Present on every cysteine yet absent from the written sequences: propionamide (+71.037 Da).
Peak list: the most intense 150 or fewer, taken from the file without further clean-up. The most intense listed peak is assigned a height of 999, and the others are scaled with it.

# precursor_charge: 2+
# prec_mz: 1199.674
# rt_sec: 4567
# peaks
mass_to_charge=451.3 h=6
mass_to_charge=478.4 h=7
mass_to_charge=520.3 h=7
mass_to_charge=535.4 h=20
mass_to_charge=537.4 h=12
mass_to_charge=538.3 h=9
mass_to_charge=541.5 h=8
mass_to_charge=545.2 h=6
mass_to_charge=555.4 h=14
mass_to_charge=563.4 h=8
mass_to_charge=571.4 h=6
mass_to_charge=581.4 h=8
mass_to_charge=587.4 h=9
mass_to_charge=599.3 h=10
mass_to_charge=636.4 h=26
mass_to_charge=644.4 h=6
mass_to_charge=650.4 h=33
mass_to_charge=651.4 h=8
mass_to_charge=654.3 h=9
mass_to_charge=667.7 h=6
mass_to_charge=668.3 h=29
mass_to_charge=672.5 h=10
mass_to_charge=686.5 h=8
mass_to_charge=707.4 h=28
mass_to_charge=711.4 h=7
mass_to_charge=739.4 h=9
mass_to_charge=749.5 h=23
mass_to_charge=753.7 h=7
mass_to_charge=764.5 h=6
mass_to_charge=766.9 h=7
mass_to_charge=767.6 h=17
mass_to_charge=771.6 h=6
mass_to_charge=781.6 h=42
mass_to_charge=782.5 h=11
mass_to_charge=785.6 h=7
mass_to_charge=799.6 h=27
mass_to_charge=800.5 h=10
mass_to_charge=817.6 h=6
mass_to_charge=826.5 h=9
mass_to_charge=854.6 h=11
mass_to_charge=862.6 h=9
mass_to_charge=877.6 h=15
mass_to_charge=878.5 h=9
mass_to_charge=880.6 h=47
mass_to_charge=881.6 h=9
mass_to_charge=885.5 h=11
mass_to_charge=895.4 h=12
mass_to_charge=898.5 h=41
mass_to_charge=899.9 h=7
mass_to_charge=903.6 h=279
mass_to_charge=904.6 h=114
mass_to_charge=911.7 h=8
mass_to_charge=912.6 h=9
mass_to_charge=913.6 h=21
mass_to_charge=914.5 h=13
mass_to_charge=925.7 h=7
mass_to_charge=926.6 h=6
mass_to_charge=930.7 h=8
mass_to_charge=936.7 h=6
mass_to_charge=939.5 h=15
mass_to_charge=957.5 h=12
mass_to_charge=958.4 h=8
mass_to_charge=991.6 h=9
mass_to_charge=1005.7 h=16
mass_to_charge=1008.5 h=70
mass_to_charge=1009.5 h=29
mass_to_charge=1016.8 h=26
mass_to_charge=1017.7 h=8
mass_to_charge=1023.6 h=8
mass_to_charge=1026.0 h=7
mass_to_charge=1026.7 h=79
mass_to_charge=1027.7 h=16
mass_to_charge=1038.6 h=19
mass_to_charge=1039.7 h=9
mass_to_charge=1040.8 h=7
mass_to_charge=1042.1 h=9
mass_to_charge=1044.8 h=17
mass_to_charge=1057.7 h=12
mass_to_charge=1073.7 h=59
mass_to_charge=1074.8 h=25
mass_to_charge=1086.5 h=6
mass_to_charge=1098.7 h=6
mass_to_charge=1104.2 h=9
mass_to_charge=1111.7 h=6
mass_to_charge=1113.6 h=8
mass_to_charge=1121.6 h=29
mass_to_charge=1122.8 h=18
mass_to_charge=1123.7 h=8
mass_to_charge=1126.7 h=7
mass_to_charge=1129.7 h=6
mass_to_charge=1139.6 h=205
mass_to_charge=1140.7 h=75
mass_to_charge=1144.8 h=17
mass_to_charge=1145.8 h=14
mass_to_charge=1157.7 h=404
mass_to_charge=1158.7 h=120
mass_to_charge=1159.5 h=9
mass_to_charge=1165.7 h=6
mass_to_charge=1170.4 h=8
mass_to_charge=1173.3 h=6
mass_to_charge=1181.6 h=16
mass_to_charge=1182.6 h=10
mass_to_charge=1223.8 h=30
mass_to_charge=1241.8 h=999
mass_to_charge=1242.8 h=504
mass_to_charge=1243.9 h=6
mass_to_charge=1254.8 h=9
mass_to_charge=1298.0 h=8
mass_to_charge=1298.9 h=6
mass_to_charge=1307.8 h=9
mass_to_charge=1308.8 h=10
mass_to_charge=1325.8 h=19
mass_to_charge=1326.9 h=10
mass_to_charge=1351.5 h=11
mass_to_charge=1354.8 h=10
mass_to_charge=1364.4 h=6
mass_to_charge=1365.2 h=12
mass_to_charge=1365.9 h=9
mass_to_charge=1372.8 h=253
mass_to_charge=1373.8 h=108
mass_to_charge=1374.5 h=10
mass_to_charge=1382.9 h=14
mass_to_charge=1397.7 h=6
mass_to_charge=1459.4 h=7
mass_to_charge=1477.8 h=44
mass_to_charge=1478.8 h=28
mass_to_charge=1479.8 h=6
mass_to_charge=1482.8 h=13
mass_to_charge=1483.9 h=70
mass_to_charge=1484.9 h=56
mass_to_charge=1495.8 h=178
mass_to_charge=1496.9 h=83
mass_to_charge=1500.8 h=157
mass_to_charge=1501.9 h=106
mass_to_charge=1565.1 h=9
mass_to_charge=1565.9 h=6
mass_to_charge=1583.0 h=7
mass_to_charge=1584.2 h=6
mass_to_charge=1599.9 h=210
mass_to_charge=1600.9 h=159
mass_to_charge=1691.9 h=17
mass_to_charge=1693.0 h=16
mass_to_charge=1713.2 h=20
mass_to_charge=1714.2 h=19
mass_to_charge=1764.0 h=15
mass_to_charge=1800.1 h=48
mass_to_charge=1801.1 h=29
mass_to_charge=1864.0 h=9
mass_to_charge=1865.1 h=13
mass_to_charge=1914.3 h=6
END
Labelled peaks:
- y5, 535.4
- y6, 636.4
- y7, 707.4
- y9, 903.6
- y10, 1016.8
- y11, 1073.7
- y13, 1241.8
- y14, 1372.8
- y15, 1500.8
- y16, 1599.9
- y18, 1800.1
- b8, 799.6
- b9, 898.5
- b10, 1026.7
- b11, 1157.7
- b15, 1495.8
- y13-H2O, 1223.8
- y15-NH3, 1483.9
- b7-H2O, 668.3
- b8-H2O, 781.6
- b9-H2O, 880.6
- b10-H2O, 1008.5
- b11-H2O, 1139.6
- b15-H2O, 1477.8
- b8-H2O iso1, 782.5
- b8 iso1, 800.5
- b9-H2O iso1, 881.6
- y9 iso1, 904.6
- y10 iso1, 1017.7
- b10 iso1, 1027.7
- y11 iso1, 1074.8
- b11 iso1, 1158.7
- y13 iso1, 1242.8
- y14 iso1, 1373.8
- y15-NH3 iso1, 1484.9
- b15 iso1, 1496.9
- y15 iso1, 1501.9
- y16 iso1, 1600.9
- y18 iso1, 1801.1
Possible peptides: {"GLDSLLSIVQMPAGIPVATFAIGK": "99%"}
Molecular formula: C110H184N26O31S
Calculated monoisotopic mass: 2397.3342 Da
Explained intensity: 79%
Bonds covered: 11 of 23
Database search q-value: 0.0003
Precursor neutral mass: 2397.333 Da

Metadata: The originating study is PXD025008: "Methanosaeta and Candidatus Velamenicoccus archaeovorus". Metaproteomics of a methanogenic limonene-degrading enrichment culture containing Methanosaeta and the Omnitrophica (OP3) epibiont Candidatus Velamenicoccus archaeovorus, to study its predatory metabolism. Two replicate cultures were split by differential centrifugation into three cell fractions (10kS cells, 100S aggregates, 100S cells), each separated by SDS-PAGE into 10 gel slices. Sample conditions: run type: fraction series; organism: Methanosaeta and Candidatus Velamenicoccus archaeovorus (enrichment culture); material: cells; medium: methanogenic medium with limonene as carbon source; extract: 10 000 S pellet (10kS cells); fraction: gel slice 10. The digestion used trypsin. For these measurements the instrument was LTQ Orbitrap Velos and fragmentation was done by CID. Fragment tolerance: 0.5 m/z.